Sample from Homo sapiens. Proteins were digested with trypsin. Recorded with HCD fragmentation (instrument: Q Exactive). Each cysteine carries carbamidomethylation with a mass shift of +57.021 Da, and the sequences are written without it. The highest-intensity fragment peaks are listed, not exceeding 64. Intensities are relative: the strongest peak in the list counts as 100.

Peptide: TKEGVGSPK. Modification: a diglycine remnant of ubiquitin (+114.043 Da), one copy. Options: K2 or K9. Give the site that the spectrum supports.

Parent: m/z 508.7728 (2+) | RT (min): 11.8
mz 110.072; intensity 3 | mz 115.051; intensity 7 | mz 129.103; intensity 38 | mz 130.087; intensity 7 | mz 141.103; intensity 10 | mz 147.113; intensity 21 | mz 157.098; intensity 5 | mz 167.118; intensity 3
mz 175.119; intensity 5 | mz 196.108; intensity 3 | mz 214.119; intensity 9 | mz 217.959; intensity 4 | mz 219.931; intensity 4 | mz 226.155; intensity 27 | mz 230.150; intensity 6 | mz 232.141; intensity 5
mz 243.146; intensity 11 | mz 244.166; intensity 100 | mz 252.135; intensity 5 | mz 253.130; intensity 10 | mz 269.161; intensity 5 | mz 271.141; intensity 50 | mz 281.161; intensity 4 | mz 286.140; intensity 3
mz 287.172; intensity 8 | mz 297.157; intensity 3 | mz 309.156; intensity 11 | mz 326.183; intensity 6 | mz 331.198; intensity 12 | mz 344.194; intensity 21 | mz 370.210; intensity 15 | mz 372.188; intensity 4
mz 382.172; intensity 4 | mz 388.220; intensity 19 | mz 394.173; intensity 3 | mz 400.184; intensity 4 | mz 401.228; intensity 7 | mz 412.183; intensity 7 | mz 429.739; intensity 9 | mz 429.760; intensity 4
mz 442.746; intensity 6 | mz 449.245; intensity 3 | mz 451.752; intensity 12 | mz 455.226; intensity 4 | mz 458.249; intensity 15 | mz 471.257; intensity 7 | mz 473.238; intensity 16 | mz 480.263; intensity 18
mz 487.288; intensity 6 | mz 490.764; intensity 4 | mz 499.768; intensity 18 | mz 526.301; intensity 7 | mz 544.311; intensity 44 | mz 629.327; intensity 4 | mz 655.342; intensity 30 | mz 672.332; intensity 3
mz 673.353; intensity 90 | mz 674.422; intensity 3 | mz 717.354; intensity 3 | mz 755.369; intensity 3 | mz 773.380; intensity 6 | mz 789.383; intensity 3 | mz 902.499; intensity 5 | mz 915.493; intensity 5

On the basis of y2 at 244.166, y6 at 544.311 and y7 at 673.353, the site that fits is K2, not K9. The peptide is TK[GG]EGVGSPK; the site is K2.

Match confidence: near certain
Annotated peaks: [(147.113, "y1"), (244.166, "y2"), (331.198, "y3"), (388.220, "y4"), (487.288, "y5"), (544.311, "y6"), (673.353, "y7"), (915.493, "y8"), (458.249, "y8++"), (344.194, "b2"), (473.238, "b3"), (629.327, "b5"), (773.380, "b7"), (129.103, "y1-H2O"), (130.087, "y1-NH3"), (226.155, "y2-H2O"), (370.210, "y4-H2O"), (526.301, "y6-H2O"), (655.342, "y7-H2O"), (449.245, "y8-H2O++"), (326.183, "b2-H2O"), (455.226, "b3-H2O"), (755.369, "b7-H2O"), (499.768, "parent-H2O++"), (157.098, "int GV"), (214.119, "int GVG"), (286.140, "int EGV"), (372.188, "int K[GG]E")]